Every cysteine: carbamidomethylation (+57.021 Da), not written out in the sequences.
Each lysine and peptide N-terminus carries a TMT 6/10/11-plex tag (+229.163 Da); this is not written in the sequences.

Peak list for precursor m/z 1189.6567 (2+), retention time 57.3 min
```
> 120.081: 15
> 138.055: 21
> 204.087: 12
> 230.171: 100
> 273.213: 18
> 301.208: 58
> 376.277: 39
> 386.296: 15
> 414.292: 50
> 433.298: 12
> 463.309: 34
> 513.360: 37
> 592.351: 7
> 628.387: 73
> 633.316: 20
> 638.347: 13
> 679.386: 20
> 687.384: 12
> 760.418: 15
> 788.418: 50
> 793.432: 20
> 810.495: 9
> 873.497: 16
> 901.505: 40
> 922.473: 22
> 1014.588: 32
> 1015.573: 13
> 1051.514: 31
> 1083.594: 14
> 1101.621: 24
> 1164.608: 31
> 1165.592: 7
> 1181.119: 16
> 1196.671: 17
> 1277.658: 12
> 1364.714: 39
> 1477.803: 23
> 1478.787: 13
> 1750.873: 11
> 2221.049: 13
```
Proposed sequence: AIVDCIISIIEENSESK (prob. 90%)
Chemical formula: C97[13C]8H178N22[15N]2O35S
Calculated mass: 2377.2816 Da
Intensity explained: 74%
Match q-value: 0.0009
Protein: Coatomer subunit gamma-1 (COPG1, Q9Y678)
Location: 416-432
Organism: Homo sapiens
Measured neutral mass: 2377.299 Da
Residues whose order the peaks leave open: none
Matched peaks:
230.171: whole tag
273.213: a1
301.208: b1
376.277: y1
386.296: a2
414.292: b2
463.309: y2
513.360: b3
592.351: y3
628.387: b4
679.386: y4
788.418: b5
793.432: y5
901.505: b6
922.473: y6
1014.588: b7
1051.514: y7
1101.621: b8
1164.608: y8
1364.714: y10
1477.803: y11

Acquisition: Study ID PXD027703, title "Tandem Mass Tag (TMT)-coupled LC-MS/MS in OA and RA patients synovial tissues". Species: Homo sapiens. Recorded for this sample: run type: fraction series; material: synovial tissue; mixed groups: rheumatoid arthritis pools and osteoarthritis pools; extract: high pH reversed-phase peptide fraction. The sample was digested using trypsin. Instrument: Q Exactive, HCD.